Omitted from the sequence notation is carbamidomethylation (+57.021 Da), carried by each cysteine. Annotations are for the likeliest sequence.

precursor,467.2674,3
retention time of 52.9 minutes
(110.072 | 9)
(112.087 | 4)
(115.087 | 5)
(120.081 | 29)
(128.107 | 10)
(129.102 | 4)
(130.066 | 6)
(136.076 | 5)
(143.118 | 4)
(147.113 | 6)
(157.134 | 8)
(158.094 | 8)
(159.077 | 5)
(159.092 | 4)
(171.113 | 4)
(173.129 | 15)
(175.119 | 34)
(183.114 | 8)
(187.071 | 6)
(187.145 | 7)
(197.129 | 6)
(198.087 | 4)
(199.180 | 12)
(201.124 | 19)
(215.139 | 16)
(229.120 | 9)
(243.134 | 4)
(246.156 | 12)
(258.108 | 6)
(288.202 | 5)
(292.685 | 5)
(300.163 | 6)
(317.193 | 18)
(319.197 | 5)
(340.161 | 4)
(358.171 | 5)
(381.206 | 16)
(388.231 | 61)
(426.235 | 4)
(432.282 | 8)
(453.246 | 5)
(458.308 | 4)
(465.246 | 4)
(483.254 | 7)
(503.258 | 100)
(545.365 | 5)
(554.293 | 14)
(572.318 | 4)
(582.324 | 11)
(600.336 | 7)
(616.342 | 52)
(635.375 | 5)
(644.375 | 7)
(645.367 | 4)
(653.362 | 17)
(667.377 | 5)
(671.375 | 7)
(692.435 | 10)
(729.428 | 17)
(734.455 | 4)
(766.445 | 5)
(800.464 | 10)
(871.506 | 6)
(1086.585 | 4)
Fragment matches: {"y1": 175.119, "y2": 246.156, "y3": 317.193, "y4": 388.231, "y5": 503.258, "y6": 616.342, "y7": 729.428, "y8": 800.464, "y9": 871.506, "y12": 1086.585, "b2": 201.124, "b7": 600.336, "b8": 671.375, "y1-NH3": 158.094, "b2-H2O": 183.114, "b7-H2O": 582.324, "b8-H2O": 653.362, "b9-H2O": 766.445, "a2": 173.129, "LG-CO internal": 143.118, "GT internal": 159.077, "LG internal": 171.113, "DA internal": 187.071, "TL-CO internal": 187.145, "TL-H2O internal": 197.129, "TL internal": 215.139, "LD internal": 229.120, "DAA internal": 258.108, "imm. R-NH3": 112.087}
Proposed sequence: VTLGGTAALLDAAAR
Confidence in the match: very strong
Calculated monoisotopic mass: 1398.7831 Da | Precursor mass error: -1.9 ppm | Bonds covered: 11 of 14 | Protein match: NAD-dependent epimerase/dehydratase domain-containing protein (FRAAL6652, Q0RBB1) | Taxon: Frankia alni

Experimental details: Organism: Frankia alni ACN14a. Proteins were cut into peptides with trypsin. Recorded on Q Exactive.